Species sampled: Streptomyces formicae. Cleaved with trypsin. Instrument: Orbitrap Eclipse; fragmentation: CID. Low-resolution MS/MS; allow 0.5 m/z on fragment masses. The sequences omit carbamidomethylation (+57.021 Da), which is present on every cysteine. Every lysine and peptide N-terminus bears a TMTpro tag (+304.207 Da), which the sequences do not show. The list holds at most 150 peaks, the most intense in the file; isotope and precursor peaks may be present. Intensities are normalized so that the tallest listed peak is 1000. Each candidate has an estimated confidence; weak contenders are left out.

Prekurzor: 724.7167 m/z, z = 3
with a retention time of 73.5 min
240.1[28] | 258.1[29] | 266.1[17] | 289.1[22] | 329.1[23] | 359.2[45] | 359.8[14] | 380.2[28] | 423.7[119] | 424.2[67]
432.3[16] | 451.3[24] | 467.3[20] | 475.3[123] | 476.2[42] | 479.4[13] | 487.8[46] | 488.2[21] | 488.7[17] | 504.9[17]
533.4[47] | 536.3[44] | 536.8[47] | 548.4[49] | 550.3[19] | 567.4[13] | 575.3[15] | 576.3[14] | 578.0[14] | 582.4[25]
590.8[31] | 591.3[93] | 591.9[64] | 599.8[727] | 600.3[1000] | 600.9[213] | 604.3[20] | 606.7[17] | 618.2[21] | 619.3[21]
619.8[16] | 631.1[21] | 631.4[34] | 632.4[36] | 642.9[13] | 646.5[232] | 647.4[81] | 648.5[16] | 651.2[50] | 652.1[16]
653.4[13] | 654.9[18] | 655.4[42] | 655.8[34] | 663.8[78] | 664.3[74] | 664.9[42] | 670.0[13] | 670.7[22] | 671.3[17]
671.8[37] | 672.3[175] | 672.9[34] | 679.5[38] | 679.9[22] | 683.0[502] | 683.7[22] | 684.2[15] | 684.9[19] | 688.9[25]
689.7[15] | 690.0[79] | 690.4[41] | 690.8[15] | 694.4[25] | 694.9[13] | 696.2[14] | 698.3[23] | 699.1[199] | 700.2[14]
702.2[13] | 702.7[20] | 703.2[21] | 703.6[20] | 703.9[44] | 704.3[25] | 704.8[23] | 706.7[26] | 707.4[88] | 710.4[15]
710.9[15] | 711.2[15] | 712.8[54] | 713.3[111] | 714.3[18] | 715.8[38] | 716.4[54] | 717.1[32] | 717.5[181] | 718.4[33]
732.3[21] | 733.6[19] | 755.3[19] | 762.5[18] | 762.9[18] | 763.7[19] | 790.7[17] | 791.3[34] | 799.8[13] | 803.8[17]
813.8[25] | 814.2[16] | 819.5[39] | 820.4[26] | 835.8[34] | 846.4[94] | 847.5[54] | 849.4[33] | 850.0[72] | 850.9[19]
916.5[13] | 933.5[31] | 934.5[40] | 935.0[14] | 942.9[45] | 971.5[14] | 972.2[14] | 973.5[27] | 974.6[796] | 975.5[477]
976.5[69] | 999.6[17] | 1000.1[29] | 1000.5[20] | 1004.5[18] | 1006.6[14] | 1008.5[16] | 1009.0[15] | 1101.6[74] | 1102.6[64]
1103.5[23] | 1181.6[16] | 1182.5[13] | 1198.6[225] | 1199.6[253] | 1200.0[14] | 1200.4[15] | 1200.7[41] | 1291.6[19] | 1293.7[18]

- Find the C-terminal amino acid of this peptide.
  Arginine, i.e. R.

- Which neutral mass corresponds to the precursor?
  2171.128 Da = 3 × (m/z − 1.00728).

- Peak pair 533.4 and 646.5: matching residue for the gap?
  Peak-to-peak difference 113.1; matches leucine or isoleucine (L/I), residue mass 113.1.

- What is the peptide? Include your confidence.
  DLLAEQPPANSTGVWNR (very strong)

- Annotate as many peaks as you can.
  289.1 y(2), 475.3 y(3), 631.4 y(5), 819.5 y(7), 933.5 y(8), 1101.6 y(10), 1198.6 y(11), 599.8 y(11)²⁺, 533.4 b(2), 646.5 b(3), 717.5 b(4), 846.4 b(5), 423.7 b(5)²⁺, 974.6 b(6), 591.3 y(11)-NH3²⁺ or y(11)-H2O²⁺, 476.2 y(3) 13C, 647.4 b(3) 13C, 718.4 b(4) 13C, 847.5 b(5) 13C, 975.5 b(6) 13C, 1102.6 y(10) 13C

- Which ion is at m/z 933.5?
  m/z 933.5, ion y(8), the last 8 residues (NSTGVWNR), charge 1+.

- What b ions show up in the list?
  b2, b3, b4, b5 and b6.

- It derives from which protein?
  L-glutamate gamma-semialdehyde dehydrogenase (KY5_5680, A0A291QGL3), residues 158 to 174.

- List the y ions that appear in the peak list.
  y2, y3, y5, y7, y8, y10 and y11.